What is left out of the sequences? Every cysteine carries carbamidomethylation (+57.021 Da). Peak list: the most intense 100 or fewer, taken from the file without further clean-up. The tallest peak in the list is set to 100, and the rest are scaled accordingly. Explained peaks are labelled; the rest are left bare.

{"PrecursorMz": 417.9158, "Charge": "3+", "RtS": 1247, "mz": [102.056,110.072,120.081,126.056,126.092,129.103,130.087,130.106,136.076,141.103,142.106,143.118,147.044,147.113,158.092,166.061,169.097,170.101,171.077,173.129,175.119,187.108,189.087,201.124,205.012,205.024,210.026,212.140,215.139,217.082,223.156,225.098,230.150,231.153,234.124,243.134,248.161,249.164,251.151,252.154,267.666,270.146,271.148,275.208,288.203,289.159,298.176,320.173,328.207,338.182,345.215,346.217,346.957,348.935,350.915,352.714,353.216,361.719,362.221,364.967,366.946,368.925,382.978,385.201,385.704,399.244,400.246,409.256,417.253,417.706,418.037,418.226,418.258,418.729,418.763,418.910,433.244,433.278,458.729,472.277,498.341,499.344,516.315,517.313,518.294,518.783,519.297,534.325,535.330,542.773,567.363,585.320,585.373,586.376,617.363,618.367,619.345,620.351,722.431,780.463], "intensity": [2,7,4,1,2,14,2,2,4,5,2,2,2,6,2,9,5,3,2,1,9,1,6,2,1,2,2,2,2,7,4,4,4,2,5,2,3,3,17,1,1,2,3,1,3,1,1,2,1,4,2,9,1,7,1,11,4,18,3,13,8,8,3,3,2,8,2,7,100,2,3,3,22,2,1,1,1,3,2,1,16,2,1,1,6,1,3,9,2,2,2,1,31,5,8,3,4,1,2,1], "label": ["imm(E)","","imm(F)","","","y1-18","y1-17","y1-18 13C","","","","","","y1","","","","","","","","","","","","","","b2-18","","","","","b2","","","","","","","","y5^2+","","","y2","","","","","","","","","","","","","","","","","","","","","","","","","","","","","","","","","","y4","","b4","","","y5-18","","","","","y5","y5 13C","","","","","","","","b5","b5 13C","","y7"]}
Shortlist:
- TKIEFVTGTKK	90%
Modified residues: none; Monoisotopic mass: 1250.7234 Da; Matched intensity: 11%; Bond coverage: 7 of 10; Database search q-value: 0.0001; Protein: SAP30-binding protein (SAP30BP, Q9UHR5); Position in protein: 219-229; Precursor neutral mass: 1250.726 Da; Stretches of unproven order: T1-K2, I3-E4, G8-T9

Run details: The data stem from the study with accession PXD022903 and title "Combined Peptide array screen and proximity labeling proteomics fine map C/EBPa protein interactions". Material from Homo sapiens was analysed. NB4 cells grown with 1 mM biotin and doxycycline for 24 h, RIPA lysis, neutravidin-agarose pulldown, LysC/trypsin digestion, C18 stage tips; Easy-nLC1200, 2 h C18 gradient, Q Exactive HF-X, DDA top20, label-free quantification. The sample: strain: NB4; material: cells; extract: neutravidin pulldown of biotinylated proteins; method: BioID, label-free DDA, Q Exactive HF-X. The peptides result from digestion with trypsin. The data were collected using HCD fragmentation.